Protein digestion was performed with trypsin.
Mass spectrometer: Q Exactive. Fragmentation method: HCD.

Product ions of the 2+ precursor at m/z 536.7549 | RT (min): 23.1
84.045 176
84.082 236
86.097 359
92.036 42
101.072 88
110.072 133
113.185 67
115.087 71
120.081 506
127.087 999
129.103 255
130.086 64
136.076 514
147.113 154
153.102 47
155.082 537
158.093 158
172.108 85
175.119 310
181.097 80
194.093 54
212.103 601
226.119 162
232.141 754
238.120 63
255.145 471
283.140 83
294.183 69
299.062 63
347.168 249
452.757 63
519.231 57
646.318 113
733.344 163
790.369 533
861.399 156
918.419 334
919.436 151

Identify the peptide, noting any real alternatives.
GPGAGSALDDGR (prob. 0.99)

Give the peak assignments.
* 175.119 = y1
* 232.141 = y2
* 347.168 = y3
* 646.318 = y6
* 733.344 = y7
* 790.369 = y8
* 861.399 = y9
* 918.419 = y10
* 155.082 = b2
* 212.103 = b3
* 283.140 = b4
* 158.093 = y1-NH3
* 194.093 = b3-H2O
* 127.087 = a2
* 255.145 = a4
* 226.119 = PGA internal
* 86.097 = immonium L/I

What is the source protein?
AP-2 complex subunit alpha-1 (AP2A1, O95782), residues 621 to 632.

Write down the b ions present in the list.
b2, b3 and b4.

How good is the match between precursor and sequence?
That is an error of +0.7 ppm, since the calculated m/z is 536.7545.